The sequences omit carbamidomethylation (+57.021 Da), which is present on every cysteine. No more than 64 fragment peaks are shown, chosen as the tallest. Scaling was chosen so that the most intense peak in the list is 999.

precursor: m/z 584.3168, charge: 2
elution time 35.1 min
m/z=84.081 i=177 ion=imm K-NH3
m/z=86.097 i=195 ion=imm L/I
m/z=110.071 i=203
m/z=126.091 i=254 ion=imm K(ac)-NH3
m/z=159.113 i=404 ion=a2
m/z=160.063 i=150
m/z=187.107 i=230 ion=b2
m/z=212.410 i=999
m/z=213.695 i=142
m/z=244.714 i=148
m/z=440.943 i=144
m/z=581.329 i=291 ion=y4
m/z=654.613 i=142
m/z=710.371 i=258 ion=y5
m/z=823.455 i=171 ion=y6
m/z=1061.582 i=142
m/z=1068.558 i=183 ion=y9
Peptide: VSGTLETK[Acetyl]YK
Confidence: 85%
Runners-up: VSGTLETKYK[Acetyl], 15%
Modified residues: acetylation on K8 | Share of listed intensity explained: 51% | Bond coverage: 5 of 9 | Protein: Non-selective voltage-gated ion channel VDAC2 (Vdac2, Q60930) | Taxon: Mus musculus | Residues the ladder does not order: G3-T4, T7-K10

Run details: Taxonomy: Mus musculus. Cleavage enzyme: trypsin. What were the spectra measured on? Q Exactive HF.